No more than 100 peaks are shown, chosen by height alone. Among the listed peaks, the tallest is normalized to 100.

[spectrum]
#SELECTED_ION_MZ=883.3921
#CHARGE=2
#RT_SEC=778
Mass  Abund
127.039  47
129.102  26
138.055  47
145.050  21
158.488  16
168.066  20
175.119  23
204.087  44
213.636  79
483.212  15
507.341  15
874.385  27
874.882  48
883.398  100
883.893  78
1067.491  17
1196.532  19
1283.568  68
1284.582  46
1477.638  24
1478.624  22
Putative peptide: C[Carbamidomethyl]KGHSEEFEC[Carbamidomethyl]AAGKR
P(correct): 0.90
Molecular formula: C71H112N24O25S2; Calculated monoisotopic mass: 1764.7672 Da; Mass error: +1.4 ppm; Matched intensity: 36%; Bonds covered: 5 of 14; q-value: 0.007; From protein: Uncharacterized protein (DPMN_031324, A0A9D4RH80); Location: 954-968; Observed mass: 1764.770 Da; Residues whose order the peaks leave open: C1-K2, G3-H4, E7-K14
Annotation:
- y1, 175.119
- y9, 1067.491
- y10, 1196.532
- y11, 1283.568
- y13, 1477.638
- b4, 483.212
- precursor-H2O++, 874.385
- precursor-NH3++, 874.882
- y11 13C, 1284.582

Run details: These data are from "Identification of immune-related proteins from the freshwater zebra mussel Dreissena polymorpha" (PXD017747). Species: Dreissena polymorpha. The proteins underwent trypsin digestion. The spectra were recorded on Q Exactive HF.